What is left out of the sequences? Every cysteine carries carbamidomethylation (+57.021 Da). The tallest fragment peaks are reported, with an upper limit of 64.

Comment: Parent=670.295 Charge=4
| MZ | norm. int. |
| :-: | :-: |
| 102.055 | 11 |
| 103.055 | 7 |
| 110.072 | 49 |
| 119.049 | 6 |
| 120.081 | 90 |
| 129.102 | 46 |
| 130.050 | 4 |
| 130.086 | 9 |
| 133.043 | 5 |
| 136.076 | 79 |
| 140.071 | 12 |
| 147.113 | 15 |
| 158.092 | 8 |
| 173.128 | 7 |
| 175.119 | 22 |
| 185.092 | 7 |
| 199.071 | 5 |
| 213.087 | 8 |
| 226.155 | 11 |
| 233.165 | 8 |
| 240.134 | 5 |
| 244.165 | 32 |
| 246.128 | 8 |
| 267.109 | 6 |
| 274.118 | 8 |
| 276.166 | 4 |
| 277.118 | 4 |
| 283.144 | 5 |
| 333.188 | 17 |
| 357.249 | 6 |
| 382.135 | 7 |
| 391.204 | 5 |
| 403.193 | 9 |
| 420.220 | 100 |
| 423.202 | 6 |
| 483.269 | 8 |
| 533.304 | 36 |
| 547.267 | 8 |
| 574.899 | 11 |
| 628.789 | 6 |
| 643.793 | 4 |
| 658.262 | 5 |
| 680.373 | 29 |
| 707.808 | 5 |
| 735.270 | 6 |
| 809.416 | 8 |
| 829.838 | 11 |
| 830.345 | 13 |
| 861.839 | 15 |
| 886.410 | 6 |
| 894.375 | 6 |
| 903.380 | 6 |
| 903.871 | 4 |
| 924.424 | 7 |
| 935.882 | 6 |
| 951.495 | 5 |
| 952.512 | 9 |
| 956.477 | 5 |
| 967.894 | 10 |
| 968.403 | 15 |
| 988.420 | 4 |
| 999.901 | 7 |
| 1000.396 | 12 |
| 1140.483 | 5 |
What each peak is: y1 at 175.119, y2 at 276.166, y3 at 333.188, y4 at 420.220, y5 at 533.304, y6 at 680.373, y7 at 809.416, y8 at 956.477, b4 at 547.267, b7 at 988.420, b13^2+ at 861.839, b13^3+ at 574.899, b15^2+ at 999.901, y1-NH3 at 158.092, y4-NH3 at 403.193, b4-CH4SO at 483.269, b7-CH4SO at 924.424, internal-EH at 267.109, internal-FE at 277.118, internal-HED at 382.135, immonium E at 102.055, immonium H at 110.072, immonium F at 120.081, immonium Y at 136.076, b15^2+ iso1 at 1000.396
First choice: KRM[Oxidation]DYYDSEHHEDFEFISGTR, probability 99%
Theoretical neutral mass: 2677.1503 Da
Matched intensity: 62%
Bonds covered: 10 of 20
Source protein: Bifunctional 3'-phosphoadenosine 5'-phosphosulfate synthase 1 (PAPSS1, O43252)
Protein's organism: Homo sapiens
Neutral mass: 2677.151 Da

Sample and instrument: Organism(s): Homo sapiens. Sample details: material: primary fibroblasts; treatment: interleukin 1-beta; extract: cytoplasmic fraction; method: Q Exactive, data-dependent, label-free. Peptides were produced with trypsin as the protease. MS2 fragmentation method: HCD.